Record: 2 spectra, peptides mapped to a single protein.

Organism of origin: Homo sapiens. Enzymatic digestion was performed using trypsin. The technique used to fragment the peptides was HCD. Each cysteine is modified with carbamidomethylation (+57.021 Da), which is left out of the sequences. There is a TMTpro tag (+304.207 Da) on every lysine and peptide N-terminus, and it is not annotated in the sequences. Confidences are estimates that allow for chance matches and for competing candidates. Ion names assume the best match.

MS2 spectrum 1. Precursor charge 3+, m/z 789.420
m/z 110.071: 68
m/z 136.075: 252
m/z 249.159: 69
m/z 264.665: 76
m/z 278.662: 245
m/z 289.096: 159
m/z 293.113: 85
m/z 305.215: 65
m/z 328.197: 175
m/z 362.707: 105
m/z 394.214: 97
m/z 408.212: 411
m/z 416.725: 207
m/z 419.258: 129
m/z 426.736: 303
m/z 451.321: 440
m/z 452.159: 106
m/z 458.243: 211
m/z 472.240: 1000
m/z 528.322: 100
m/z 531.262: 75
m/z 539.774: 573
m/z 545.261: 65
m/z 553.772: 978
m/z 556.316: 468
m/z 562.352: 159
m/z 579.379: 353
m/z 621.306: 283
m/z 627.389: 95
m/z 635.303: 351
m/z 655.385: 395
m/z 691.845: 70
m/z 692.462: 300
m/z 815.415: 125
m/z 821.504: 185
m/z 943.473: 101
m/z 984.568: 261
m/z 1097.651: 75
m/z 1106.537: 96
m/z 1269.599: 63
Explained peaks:
  451.321 y(1)
  579.379 y(2)
  692.462 y(3)
  821.504 y(4)
  984.568 y(5)
  1097.651 y(6)
  419.258 b(1)
  556.316 b(2)
  278.662 b(2)^2+
  655.385 b(3)
  328.197 b(3)^2+
  815.415 b(4)
  408.212 b(4)^2+
  943.473 b(5)
  472.240 b(5)^2+
  1106.537 b(6)
  553.772 b(6)^2+
  1269.599 b(7)
  635.303 b(7)^2+
  691.845 b(8)^2+
  562.352 y(2)-NH3
  545.261 b(6)-NH3^2+
  528.322 a(2)
  627.389 a(3)
  289.096 internal CQ
  293.113 internal YE
  452.159 internal CQY
  110.071 immonium H
  136.075 immonium Y
  305.215 whole tag
Best hit: NHVCQYYIYELQK [99%]

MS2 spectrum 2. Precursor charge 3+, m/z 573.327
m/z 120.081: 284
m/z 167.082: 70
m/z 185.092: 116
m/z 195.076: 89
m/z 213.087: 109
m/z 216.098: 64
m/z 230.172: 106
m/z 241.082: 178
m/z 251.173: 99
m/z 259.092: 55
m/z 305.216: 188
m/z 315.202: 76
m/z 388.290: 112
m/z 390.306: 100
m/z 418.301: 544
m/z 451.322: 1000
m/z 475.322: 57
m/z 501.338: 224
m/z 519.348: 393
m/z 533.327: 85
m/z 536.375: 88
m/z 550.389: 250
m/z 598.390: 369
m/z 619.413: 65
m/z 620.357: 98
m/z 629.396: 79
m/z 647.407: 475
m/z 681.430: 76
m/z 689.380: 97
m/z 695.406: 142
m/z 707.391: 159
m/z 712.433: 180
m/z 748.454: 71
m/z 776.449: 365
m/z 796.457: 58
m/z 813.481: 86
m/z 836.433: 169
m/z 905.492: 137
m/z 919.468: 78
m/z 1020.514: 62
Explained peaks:
  451.322 y(1)
  598.390 y(2)
  712.433 y(3)
  813.481 y(4)
  418.301 b(1)
  519.348 b(2)
  647.407 b(3)
  776.449 b(4)
  905.492 b(5)
  695.406 y(3)-NH3
  796.457 y(4)-NH3
  501.338 b(2)-H2O
  629.396 b(3)-H2O
  390.306 a(1)
  619.413 a(3)
  748.454 a(4)
  216.098 internal TN
  241.082 internal EE-H2O
  259.092 internal EE
  120.081 immonium F
  305.216 whole tag
Best hit: LTQEETNFK [99%]
Likely also present: LDSSETTMVK, 3+, precursor 573.65. Ions: b(2) 533.327, y(2) 550.389, b(3) 620.357, y(3) 681.430, b(4) 707.391, b(5) 836.433

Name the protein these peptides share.
Structural maintenance of chromosomes protein 4 (SMC4, Q9NTJ3).

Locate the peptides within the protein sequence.
NHVCQYYIYELQK (320-332), LTQEETNFK (565-573).

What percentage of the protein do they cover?
They cover 2% of the protein, 22 of its 1288 residues.